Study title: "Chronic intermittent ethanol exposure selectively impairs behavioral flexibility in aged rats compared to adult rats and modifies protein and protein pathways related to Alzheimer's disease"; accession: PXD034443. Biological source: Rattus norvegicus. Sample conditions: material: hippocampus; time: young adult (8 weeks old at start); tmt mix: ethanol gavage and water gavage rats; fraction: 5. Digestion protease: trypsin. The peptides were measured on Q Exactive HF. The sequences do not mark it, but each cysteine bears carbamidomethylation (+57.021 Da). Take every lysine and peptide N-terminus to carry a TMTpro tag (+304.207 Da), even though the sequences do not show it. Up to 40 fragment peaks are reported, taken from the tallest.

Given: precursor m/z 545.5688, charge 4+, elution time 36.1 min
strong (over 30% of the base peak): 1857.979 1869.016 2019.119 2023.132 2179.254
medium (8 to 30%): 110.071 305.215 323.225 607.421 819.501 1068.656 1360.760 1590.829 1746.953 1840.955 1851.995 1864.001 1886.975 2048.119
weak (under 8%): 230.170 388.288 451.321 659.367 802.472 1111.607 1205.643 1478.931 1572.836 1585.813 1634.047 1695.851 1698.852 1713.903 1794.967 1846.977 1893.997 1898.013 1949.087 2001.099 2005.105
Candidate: TKTEYEPDRK [highly likely]
PTMs: only the fixed ones
Chemical formula: C78[13C]21H162N18[15N]6O29
Calculated mass: 2178.2466 Da
Mass error: -0.2 ppm
Bonds covered: 4 of 9
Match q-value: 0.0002
Taxon: Rattus norvegicus
Residues whose order the peaks leave open: T1-E4, Y5-E6, P7-D8
Explained peaks: intact tag at 305.215, y1 at 451.321, y2 at 607.421, y4-NH3 at 802.472, y4 at 819.501, b4 at 1068.656, y6 at 1111.607, b6 at 1360.760, b8 at 1572.836, precursor at 2179.254